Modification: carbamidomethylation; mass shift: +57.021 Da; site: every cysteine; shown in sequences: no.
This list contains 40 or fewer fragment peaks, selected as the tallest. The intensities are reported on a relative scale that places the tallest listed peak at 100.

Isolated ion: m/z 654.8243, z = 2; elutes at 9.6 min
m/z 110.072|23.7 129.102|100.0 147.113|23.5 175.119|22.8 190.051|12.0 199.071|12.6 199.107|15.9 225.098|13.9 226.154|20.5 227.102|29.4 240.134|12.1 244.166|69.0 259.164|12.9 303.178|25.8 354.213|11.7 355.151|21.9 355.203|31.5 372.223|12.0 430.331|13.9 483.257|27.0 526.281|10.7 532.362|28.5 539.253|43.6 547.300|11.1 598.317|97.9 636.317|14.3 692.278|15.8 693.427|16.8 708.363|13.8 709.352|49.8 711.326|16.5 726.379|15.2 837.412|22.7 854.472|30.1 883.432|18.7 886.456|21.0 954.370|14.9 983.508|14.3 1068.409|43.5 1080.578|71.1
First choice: [Acetyl]-ADPEKQPEQPK
ID confidence: 0.99
Chemical formula: C56H89N15O21; Calculated monoisotopic mass: 1307.6357 Da; Precursor mass error: -1.3 ppm; Matched intensity: 60%; Cleavages seen: 8 of 10; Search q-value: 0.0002; Source protein: Y-box factor homolog isoform X1 (409854, A0A7M7R674); Residues: 2-12; Protein's organism: Apis mellifera
Peak labels: 147.113 y1, 244.166 y2, 372.223 y3, 598.317 y5, 726.379 y6, 854.472 y7, 983.508 y8, 1080.578 y9, 711.326 b6, 129.102 y1-H2O, 226.154 y2-H2O, 354.213 y3-H2O, 355.203 y3-NH3, 483.257 y4-H2O, 708.363 y6-H2O, 709.352 y6-NH3, 199.107 int PE-CO, 227.102 int PE

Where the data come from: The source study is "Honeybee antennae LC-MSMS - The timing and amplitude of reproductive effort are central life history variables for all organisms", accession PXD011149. The sample was prepared from Apis mellifera. Proteins were proteolysed with trypsin. Data were collected on Q Exactive.